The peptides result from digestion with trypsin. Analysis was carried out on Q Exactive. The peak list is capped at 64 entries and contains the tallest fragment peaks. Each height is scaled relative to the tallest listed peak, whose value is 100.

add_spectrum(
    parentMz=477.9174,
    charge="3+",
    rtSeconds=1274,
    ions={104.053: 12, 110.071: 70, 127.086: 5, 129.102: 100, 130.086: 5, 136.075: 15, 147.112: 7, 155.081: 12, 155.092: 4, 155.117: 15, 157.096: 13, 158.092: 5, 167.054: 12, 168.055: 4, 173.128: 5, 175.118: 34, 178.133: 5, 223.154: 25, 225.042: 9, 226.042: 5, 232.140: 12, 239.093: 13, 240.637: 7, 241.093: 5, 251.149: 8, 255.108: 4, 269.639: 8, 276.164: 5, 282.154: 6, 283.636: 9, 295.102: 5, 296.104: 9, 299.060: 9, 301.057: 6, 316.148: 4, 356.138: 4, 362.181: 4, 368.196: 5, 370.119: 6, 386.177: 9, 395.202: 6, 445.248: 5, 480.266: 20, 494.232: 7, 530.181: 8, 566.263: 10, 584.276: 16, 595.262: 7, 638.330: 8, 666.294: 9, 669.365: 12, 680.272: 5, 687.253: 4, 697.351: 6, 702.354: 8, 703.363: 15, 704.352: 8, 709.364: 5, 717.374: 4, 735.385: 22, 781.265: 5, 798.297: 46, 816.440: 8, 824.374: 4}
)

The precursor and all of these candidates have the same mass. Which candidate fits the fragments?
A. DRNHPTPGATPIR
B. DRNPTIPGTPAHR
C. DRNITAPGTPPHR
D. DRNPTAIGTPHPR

The answer is DRNPTIPGTPAHR, option B. Per candidate, the matched b and y ions number 2 for A, 8 for B, 2 for C and 3 for D.

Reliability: 0.99
Peak assignments: {"Imm-H": 110.07, "y1-NH3": 158.09, "y1": 175.12, "y4^2": 240.64, "b2-NH3": 255.11, "y5-H2O^2": 282.15, "b5-H2O^2": 283.64, "y7^2": 368.20, "b3": 386.18, "y4": 480.27, "b5-H2O": 566.26, "b5": 584.28, "y6": 638.33, "y7-H2O": 717.37, "y7": 735.39}